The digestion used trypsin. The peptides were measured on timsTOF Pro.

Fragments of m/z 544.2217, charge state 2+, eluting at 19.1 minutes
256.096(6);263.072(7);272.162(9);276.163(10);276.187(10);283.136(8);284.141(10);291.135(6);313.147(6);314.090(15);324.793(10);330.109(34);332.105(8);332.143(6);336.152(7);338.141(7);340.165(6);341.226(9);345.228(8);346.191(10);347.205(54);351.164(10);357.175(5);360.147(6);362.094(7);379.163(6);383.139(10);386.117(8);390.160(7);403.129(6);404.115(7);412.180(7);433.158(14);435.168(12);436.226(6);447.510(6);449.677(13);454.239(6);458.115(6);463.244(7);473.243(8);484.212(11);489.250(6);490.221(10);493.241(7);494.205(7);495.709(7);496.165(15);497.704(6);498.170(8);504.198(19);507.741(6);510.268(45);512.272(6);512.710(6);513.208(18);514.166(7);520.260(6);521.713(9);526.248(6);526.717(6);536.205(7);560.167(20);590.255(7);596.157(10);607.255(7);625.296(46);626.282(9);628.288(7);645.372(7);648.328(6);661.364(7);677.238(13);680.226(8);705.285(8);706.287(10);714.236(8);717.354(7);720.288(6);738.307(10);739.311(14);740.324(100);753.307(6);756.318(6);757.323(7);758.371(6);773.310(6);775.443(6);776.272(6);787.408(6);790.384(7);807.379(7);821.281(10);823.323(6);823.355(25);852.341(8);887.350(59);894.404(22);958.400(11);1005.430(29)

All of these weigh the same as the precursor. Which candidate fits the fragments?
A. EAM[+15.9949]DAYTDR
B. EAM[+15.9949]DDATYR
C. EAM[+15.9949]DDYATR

The answer is C, EAM[+15.9949]DDYATR. Matched b and y ions by option: 5 for A, 6 for B and 8 for C.

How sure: 99%
Fragment annotation: y2 276.163; y5²⁺ 313.147; b3-H2O 330.109; y3 347.205; y4-NH3 493.241; y4 510.268; b5-H2O 560.167; y5 625.296; y6 740.324; y7-CH4SO 823.355; y7 887.350; y8-CH4SO 894.404; y8 958.400